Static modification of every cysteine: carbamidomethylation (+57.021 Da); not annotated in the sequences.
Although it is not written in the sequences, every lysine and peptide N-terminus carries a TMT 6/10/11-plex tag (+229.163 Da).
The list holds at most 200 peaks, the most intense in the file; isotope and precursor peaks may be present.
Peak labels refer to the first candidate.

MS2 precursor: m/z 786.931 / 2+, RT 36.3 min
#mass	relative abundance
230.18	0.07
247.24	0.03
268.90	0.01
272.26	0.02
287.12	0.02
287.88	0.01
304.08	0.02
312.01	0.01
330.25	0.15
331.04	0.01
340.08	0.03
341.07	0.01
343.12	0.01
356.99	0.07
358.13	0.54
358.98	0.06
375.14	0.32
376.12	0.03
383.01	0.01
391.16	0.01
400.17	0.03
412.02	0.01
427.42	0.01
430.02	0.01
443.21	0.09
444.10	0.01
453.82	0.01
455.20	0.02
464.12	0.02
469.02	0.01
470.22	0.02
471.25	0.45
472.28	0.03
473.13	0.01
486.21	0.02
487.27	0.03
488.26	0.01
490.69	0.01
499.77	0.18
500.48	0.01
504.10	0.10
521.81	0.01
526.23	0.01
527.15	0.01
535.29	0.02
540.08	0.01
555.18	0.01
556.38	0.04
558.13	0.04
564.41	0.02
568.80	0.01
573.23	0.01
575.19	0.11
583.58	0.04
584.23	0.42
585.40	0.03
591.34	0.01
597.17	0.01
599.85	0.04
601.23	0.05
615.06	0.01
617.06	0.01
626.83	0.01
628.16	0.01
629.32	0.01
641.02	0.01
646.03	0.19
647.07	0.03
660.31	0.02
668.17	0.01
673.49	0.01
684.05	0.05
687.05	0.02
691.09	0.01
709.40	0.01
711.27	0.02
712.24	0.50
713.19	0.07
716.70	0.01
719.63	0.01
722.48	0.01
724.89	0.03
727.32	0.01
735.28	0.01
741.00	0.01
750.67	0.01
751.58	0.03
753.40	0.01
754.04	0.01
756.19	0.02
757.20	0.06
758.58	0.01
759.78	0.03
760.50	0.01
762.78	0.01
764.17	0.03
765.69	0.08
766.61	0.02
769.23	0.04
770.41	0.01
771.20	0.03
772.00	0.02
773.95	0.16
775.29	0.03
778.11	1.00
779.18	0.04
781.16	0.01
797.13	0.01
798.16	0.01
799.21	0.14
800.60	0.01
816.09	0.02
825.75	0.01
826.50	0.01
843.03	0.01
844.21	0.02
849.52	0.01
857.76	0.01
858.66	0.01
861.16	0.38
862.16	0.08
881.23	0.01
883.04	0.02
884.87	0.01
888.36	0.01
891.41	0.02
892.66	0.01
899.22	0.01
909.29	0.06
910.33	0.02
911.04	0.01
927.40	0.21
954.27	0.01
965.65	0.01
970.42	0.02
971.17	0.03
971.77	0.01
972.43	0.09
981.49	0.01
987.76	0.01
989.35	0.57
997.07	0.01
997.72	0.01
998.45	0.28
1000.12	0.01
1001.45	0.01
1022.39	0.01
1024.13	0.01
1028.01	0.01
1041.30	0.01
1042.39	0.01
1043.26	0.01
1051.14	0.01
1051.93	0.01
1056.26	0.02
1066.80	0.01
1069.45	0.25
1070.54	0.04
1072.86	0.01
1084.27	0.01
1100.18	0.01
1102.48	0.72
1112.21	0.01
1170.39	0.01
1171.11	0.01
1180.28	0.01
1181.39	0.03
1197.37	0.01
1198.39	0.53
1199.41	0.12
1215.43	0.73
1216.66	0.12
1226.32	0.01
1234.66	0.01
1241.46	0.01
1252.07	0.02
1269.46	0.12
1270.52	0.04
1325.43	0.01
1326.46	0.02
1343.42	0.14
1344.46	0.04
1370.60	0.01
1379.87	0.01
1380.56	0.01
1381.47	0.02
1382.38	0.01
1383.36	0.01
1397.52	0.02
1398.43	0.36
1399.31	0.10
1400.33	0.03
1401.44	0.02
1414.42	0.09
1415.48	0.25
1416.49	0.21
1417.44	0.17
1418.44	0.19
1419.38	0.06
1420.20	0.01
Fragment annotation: 375.14 y3 +AER, 504.10 y4 +E, 575.19 y5 +A, 646.03 y6 +A, 773.95 y7 +Q, 861.16 y8 +S, 989.35 y9 +Q, 1102.48 y10 +L, 1215.43 y11 +L, 358.13 b1 +Q, 471.25 b2 +L, 584.23 b3 +L, 712.24 b4 +Q, 799.21 b5 +S, 927.40 b6 +Q, 998.45 b7 +A, 1069.45 b8 +A, 1198.39 b9 +E, 1269.46 b10 +A, 1398.43 b11 +E, 356.99 y3-H2O, 558.13 y5-NH3, 756.19 y7-H2O, 757.20 y7-NH3, 971.17 y9-H2O, 909.29 b6-H2O, 1181.39 b9-NH3, 1381.47 b11-NH3, 330.25 a1, 443.21 a2, 556.38 a3, 771.20 a5, 970.42 a7, 778.11 parent-H2O^2+, 358.98 b1 iso1, 376.12 y3 iso1, 472.28 b2 iso1, 585.40 b3 iso1, 647.07 y6 iso1, 713.19 b4 iso1, 862.16 y8 iso1, 910.33 b6-H2O iso1, 1070.54 b8 iso1, 1199.41 b9 iso1, 1270.52 b10 iso1, 1382.38 b11-NH3 iso1, 1399.31 b11 iso1
Match: QLLQSQAAEAER
Estimated probability: 0.99
Competing matches: none in contention
Matched intensity: 72%
Bond coverage: 11 of 11
Protein: Adenomatous polyposis coli protein (Apc, Q61315)
Location: 231-242
Precursor neutral mass: 1571.847 Da

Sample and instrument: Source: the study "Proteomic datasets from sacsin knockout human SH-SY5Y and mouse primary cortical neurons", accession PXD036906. Species of origin: Mus musculus. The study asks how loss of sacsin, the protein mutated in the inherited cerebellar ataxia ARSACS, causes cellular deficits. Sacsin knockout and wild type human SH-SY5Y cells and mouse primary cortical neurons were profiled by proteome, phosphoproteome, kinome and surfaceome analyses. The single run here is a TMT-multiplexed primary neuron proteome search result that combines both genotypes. Protease for the digest: trypsin. The fragmentation method was CID. Fragments were measured at unit resolution, so match them within 0.5 m/z.